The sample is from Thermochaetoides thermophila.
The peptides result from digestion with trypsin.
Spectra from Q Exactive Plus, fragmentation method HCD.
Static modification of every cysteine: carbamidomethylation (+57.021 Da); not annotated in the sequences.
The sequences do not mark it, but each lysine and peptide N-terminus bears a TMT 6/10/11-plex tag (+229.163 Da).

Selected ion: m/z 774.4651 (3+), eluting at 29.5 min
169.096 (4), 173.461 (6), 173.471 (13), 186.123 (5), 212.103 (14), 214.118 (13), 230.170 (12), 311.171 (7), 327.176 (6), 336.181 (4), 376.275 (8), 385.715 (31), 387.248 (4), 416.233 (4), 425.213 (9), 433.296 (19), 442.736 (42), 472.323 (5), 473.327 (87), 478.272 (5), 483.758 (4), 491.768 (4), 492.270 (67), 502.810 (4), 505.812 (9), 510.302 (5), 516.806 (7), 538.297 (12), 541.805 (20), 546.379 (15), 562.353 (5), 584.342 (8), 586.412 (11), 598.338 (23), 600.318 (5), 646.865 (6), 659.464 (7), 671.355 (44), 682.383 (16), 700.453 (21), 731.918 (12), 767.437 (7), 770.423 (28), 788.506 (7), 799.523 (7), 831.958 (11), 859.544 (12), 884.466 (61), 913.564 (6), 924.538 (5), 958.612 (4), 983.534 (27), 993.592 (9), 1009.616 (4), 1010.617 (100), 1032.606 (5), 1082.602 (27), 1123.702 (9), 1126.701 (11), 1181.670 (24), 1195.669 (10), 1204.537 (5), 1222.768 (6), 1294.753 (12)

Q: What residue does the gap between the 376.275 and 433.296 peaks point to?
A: The gap is 57.021, which matches glycine (G), residue mass 57.021.

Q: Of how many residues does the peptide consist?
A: 16 residues in total.

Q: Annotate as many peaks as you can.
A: 376.275 [y1], 433.296 [y2], 546.379 [y3], 659.464 [y4], 788.506 [y5], 859.544 [y6], 958.612 [y7], 1126.701 [y9], 387.248 [b3++], 1032.606 [b6], 516.806 [b6++], 1195.669 [b7], 598.338 [b7++], 646.865 [b8++], 682.383 [b9++], 731.918 [b10++], 767.437 [b11++], 831.958 [b12++], 230.170 [whole tag]

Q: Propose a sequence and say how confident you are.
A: AKDTSAYPAVAELLGK, 0.90

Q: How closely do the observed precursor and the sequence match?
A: Calculated m/z 774.4610 implies an error of +5.3 ppm.

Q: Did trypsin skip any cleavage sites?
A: 1 skipped, after K2.

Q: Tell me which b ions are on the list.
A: b3, b6, b7, b8, b9, b10, b11 and b12.